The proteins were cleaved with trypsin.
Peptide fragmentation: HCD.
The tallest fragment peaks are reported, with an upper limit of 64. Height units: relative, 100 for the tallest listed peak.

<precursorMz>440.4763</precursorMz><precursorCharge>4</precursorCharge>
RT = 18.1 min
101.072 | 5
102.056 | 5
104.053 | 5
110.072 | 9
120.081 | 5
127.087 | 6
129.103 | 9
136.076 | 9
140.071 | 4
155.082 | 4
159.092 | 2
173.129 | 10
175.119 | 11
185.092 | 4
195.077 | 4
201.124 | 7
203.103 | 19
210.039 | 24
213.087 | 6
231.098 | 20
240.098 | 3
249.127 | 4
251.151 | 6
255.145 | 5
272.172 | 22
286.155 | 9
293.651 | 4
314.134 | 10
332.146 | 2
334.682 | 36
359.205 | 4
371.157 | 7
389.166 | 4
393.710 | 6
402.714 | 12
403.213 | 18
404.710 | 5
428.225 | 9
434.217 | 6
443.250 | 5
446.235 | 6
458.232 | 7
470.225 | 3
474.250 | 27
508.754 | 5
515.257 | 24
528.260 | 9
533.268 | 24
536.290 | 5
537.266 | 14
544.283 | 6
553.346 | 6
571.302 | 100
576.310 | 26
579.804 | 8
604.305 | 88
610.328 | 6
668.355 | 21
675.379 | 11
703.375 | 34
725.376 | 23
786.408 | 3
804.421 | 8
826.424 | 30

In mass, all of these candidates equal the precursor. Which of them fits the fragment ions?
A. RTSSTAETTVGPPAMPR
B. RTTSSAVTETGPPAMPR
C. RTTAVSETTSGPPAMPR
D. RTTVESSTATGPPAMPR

Best fit: B
b and y ions matched: 11 for A, 17 for B, 10 for C and 11 for D.

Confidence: secure
Identified fragments:
571.302	y5
604.305	b6
334.682	y6 2+
703.375	b7
826.424	y8
474.250	y4
576.310	a6
515.257	b5-H2O
533.268	b5
725.376	y7
272.172	y2
668.355	y6
231.098	TE internal
203.103	TT internal
403.213	y3
537.266	b11-H2O 2+
402.714	b8 2+
175.119	y1
675.379	a7
314.134	TET-H2O internal
173.129	VT-CO internal
428.225	b4-H2O
286.155	y5 2+
804.421	b8
458.232	b9-H2O 2+
201.124	VT internal
446.235	b4
393.710	b8-H2O 2+
127.087	GP-CO internal
213.087	TE-H2O internal
104.053	imm M
102.056	imm E
508.754	b10-H2O 2+
404.710	y8-H2O 2+
255.145	y2-NH3
293.651	b6-H2O 2+
185.092	TT-H2O internal
389.166	TETG internal
155.082	GP internal
359.205	b3
786.408	b8-H2O
332.146	TET internal